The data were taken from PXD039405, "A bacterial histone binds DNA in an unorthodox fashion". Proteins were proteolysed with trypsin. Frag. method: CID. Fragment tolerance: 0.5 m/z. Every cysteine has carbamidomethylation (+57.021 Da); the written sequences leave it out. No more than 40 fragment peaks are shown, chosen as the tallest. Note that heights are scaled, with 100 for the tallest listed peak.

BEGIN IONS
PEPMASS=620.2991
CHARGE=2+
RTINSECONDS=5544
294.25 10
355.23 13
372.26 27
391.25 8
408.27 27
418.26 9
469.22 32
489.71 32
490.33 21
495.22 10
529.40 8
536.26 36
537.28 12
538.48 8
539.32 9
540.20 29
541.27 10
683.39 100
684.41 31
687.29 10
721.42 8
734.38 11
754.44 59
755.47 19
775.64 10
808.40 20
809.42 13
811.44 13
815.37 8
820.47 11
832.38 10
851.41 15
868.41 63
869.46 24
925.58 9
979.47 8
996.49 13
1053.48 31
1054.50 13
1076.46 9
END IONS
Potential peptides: {"WGQNAFQNFK": "99%"}
Theoretical neutral mass: 1238.5833 Da | Precursor mass error: +0.3 ppm | Matched intensity: 77% | Backbone bonds with an ion: 8 of 9 | Precursor neutral mass: 1238.584 Da | Order not fixed by the main ion series: F9-K10
Peaks accounted for:
683.39 → y5
868.41 → y7
754.44 → y6
536.26 → y4
469.22 → b4-NH3
684.41 → y5 isotope
1053.48 → y9
540.20 → b5-NH3
372.26 → b3
408.27 → y3
869.46 → y7 isotope
755.47 → y6 isotope
851.41 → y7-NH3
996.49 → y8
1054.50 → y9 isotope
355.23 → b3-NH3
537.28 → y4 isotope
294.25 → y2
687.29 → b6-NH3
832.38 → b7
541.27 → b5-NH3 isotope
1076.46 → b9-NH3
539.32 → b5-H2O
815.37 → b7-NH3
391.25 → y3-NH3
979.47 → y8-NH3